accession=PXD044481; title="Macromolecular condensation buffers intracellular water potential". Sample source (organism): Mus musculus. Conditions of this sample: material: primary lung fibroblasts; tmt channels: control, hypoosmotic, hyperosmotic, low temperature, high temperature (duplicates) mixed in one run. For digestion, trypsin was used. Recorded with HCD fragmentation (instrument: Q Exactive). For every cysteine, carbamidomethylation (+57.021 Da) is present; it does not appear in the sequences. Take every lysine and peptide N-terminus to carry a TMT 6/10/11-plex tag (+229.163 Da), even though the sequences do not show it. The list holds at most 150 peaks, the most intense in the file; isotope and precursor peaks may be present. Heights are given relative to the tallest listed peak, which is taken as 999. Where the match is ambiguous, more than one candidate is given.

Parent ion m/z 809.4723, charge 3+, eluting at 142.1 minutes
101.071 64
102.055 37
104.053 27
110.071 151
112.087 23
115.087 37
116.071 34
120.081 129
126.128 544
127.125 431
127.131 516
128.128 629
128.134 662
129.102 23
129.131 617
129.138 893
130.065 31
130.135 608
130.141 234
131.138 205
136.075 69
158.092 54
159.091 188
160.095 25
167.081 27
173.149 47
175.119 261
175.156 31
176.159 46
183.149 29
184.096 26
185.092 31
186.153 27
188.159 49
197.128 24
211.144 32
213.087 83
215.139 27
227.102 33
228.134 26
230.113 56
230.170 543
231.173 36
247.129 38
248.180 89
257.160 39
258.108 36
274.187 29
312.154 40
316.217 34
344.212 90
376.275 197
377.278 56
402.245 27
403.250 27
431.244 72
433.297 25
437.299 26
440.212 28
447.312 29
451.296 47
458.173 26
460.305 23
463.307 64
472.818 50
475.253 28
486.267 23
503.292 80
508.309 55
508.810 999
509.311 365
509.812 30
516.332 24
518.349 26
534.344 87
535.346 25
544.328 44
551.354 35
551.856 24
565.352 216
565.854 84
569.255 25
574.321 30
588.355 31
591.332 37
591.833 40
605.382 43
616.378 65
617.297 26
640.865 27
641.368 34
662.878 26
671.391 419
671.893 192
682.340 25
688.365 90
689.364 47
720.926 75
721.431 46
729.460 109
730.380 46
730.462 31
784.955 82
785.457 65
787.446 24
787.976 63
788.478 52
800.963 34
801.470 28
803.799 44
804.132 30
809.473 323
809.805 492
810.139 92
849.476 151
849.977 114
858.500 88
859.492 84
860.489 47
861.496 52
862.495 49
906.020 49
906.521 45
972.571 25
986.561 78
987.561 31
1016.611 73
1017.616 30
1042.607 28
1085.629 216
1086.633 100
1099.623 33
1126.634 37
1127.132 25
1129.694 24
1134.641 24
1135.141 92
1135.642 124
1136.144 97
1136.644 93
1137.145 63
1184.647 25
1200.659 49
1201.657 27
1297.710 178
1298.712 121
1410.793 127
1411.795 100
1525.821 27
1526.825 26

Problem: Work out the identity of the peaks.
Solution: 175.119 y1 +R, 274.187 y2 +V, 402.245 y3 +Q, 503.292 y4 +T, 616.378 y5 +I, 729.460 y6 +L, 858.500 y7 +E, 986.561 y8 +Q, 1085.629 y9 +V, 1200.659 y10 +D, 1297.710 y11 +P, 1410.793 y12 +L, 1525.821 y13 +D, 344.212 b1 +N, 431.244 b2 +S, 544.328 b3 +L, 451.296 b4++ +K, 1016.611 b5 +D, 508.810 b5++, 1129.694 b6 +L, 565.352 b6++, 671.391 b8++ +PD, 720.926 b9++ +V, 784.955 b10++ +Q, 849.476 b11++ +E, 906.020 b12++ +L, 158.092 y1-NH3, 257.160 y2-NH3, 486.267 y4-NH3, 662.878 b8-NH3++, 316.217 a1, 516.332 a3, 803.799 precursor-NH3+++, 809.473 precursor+++, 183.149 int LP-CO, 185.092 int PD-CO, 197.128 int IT-H2O, 211.144 int LP, 213.087 int PD, 215.139 int IT, 228.134 int VQ, 230.113 int TQ, 258.108 int QE, 312.154 int PDV, 440.212 int PDVQ, 569.255 int PDVQE, 682.340 int PDVQEL, 101.071 Q immonium, 102.055 E immonium, 112.087 R-NH3 immonium, 230.170 intact tag, 126.128 tag reporter, 127.125 tag reporter, 127.131 tag reporter, 128.128 tag reporter, 128.134 tag reporter, 129.131 tag reporter, 129.138 tag reporter, 130.135 tag reporter, 130.141 tag reporter, 131.138 tag reporter, 231.173 intact tag iso1, 509.311 b5++ iso1, 509.812 b5++ iso2, 565.854 b6++ iso1, 671.893 b8++ iso1, 721.431 b9++ iso1, 730.462 y6 iso1, 785.457 b10++ iso1, 804.132 precursor-NH3+++ iso1, 809.805 precursor+++ iso1, 810.139 precursor+++ iso2, 849.977 b11++ iso1, 906.521 b12++ iso1, 987.561 y8 iso1, 1017.616 b5 iso1, 1086.633 y9 iso1, 1201.657 y10 iso1, 1298.712 y11 iso1, 1411.795 y12 iso1, 1526.825 y13 iso1

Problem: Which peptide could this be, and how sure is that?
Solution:
- NSLKDLPDVQELITQVR - 99%

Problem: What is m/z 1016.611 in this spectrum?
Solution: m/z 1016.611: b5, the first 5 residues (NSLKD), charge 1+.

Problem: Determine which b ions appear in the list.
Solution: b1, b2, b3, b4, b5, b6, b8, b9, b10, b11 and b12.

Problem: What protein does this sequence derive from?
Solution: Signal recognition particle subunit SRP68 (Srp68, Q8BMA6), residues 504 to 520.